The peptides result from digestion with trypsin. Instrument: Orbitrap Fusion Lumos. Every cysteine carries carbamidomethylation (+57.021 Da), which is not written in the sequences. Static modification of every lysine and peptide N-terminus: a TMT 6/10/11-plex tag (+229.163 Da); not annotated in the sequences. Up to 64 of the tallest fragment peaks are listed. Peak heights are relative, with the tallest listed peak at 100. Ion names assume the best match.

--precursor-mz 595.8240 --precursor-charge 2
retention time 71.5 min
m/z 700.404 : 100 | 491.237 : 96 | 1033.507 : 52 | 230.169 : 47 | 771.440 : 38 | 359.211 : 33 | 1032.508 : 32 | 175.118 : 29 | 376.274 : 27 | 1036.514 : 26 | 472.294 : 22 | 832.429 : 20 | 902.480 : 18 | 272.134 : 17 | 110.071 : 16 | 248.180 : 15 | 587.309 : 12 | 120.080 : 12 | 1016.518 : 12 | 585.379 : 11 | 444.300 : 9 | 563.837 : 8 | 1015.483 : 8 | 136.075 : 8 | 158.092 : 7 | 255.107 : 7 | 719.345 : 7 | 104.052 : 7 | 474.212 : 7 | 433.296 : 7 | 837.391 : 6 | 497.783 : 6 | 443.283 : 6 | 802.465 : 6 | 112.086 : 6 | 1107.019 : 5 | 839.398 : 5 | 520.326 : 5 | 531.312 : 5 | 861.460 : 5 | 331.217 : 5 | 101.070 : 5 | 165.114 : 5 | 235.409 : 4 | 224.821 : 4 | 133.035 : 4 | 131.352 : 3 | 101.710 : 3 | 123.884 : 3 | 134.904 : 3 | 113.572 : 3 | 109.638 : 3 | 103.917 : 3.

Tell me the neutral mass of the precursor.
1189.633 Da, obtained as 2 × (m/z − 1.00728).

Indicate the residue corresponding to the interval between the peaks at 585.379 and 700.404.
Measured gap 115.025 versus residue mass 115.027: a match to aspartate (D).

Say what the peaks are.
175.118 y1 +R, 491.237 y4 +AMN, 719.345 y6 +LD, 832.429 y7 +I, 359.211 b1 +E, 472.294 b2 +I, 585.379 b3 +L, 700.404 b4 +D, 771.440 b5 +A, 902.480 b6 +M, 1016.518 b7 +N, 158.092 y1-17, 272.134 y2-17, 474.212 y4-17, 331.217 a1, 444.300 a2, 587.309 parent-17^2+, 104.052 imm(M), 112.086 imm(R-17), 230.169 whole tag

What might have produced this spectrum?
EILDAMNR
Conf.: 99%
Alternative assignments: none close

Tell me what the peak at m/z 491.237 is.
The peak at m/z 491.237 is y4: the last 4 residues (AMNR), charge 1+.

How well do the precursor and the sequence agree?
With a calculated m/z of 595.8237, the error comes to +0.5 ppm.